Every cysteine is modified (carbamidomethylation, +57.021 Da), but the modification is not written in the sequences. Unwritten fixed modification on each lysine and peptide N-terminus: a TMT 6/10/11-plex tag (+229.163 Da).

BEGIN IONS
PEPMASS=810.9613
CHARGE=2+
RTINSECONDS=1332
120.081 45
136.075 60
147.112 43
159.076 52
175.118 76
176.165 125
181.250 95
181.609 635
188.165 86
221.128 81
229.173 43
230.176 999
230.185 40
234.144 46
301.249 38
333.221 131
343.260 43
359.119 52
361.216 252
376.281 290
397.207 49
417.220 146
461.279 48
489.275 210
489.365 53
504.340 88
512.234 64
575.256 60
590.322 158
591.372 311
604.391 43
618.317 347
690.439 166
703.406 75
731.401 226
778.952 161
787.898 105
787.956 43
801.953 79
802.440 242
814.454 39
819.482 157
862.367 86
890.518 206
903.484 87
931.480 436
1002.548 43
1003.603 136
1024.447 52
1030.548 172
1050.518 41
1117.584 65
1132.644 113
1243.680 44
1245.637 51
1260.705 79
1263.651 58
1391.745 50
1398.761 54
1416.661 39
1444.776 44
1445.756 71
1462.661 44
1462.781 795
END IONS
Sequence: MQELAQ(deam)VSQK - very strong, 99%
Modifications: deamidation on Q6
Chemical formula: C64[13C]8H123N15[15N]2O22S
Theoretical neutral mass: 1619.8958 Da
Precursor mass error: +7.5 ppm
Intensity explained: 47%
Bonds covered: 9 of 9
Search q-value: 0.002
Source protein: Chaperone protein DnaK (dnaK, P0A6Z0)
Measured neutral mass: 1619.908 Da
Assigned peaks: a1 (333.221), b1 (361.216), y1 (376.281), a2 (461.279), b2 (489.275), y2 (504.340), a3 (590.322), y3 (591.372), b3 (618.317), y4 (690.439), a4 (703.406), b4 (731.401), p-18^2 (801.953), b5 (802.440), y5 (819.482), y6 (890.518), a6 (903.484), b6 (931.480), y7 (1003.603), b7 (1030.548), b8 (1117.584), y8 (1132.644), y9-17 (1243.680), b9 (1245.637), y9 (1260.705)

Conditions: Sample origin: Escherichia coli. The sample: strain: DH5-alpha; material: cell lysate digest; medium: LB broth. The protein sample was treated with trypsin for digestion. Mass spectrometer: Orbitrap Fusion. Fragmentation method: HCD.